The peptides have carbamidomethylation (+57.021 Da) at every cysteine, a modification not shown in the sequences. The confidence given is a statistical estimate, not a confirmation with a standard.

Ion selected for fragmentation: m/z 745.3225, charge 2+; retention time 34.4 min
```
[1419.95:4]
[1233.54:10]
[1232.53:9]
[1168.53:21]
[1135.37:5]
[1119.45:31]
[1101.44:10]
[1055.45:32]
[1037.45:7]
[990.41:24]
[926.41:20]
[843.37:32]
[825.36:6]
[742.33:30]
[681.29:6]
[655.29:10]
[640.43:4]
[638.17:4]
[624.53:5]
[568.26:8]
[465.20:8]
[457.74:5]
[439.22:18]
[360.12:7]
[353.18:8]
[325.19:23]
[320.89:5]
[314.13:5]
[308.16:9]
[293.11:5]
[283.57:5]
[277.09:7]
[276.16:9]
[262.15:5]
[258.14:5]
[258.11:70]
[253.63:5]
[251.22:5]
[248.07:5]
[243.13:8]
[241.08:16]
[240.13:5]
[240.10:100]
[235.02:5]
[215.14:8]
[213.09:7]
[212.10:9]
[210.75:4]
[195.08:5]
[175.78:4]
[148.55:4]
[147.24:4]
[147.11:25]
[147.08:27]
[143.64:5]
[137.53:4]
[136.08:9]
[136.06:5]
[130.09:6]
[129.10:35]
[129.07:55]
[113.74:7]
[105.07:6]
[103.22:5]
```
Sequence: EQIEM[+15.9949]TSSEYEK
Confidence: confident
Elemental formula: C61H96N14O27S
Mass error: +1.0 ppm
Matched intensity: 67%
Bonds covered: 10 of 11
Measured neutral mass: 1488.630 Da
Peaks accounted for: b2-H2O = 240.10, b2 = 258.11, y1-H2O = 129.10, y7 = 843.37, y9-CH4SO = 1055.45, y9 = 1119.45, y6 = 742.33, y1 = 147.11, y8 = 990.41, y10-CH4SO = 1168.53, y8-CH4SO = 926.41, y3 = 439.22, b2-NH3 = 241.08, y9-H2O = 1101.44, y5 = 655.29, y10+i = 1233.54, y10 = 1232.53, imm(Y) = 136.08, y2 = 276.16, b3-H2O = 353.18, internal IE = 243.13, internal IE-CO = 215.14, y4 = 568.26, internal EM[+15.9949] = 277.09, y7-H2O = 825.36, y1-NH3 = 130.09, internal EY = 293.11, y2-H2O = 258.14

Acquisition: For digestion, trypsin was used. Tandem mass spectra were obtained on Q Exactive.